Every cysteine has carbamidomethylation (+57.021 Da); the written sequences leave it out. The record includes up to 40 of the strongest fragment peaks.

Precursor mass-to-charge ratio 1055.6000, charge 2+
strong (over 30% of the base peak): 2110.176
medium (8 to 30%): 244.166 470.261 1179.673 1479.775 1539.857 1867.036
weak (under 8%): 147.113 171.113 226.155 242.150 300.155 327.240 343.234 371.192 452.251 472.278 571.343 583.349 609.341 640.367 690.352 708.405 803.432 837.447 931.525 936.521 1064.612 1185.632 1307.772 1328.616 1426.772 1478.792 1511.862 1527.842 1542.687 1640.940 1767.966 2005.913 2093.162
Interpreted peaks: [(244.166, "y2"), (1179.673, "y11"), (1539.857, "b15"), (1867.036, "b18"), (470.261, "b5"), (1426.772, "b14"), (1640.940, "y15"), (803.432, "b8"), (242.150, "b3"), (343.234, "y3"), (1767.966, "b17"), (1307.772, "y12"), (1527.842, "y14"), (226.155, "y2-H2O"), (147.113, "y1"), (640.367, "b7"), (171.113, "b2"), (931.525, "b9"), (1064.612, "y10-H2O"), (583.349, "b6"), (371.192, "int AALD"), (472.278, "y4"), (1511.862, "a15"), (571.343, "y5"), (300.155, "int ALD"), (452.251, "b5-H2O")]
Proposed peptide: VAALDLGYKPGVQNIVEVPK
How sure: 99%
PTMs: none
Molecular formula: C97H160N24O28
Calculated mass: 2109.1834 Da
Mass error: +1.0 ppm
Matched intensity: 54%
Bond coverage: 13 of 19
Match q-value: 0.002
Precursor neutral mass: 2109.185 Da
Order not fixed by the main ion series: V1-A2, L4-D5, P10-N14

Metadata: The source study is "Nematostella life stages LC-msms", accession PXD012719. organism=Nematostella vectensis. The enzyme used for digestion was trypsin. Acquisition instrument: Q Exactive. Processing: isotope clusters collapsed and converted to charge 1; other peaks left as measured.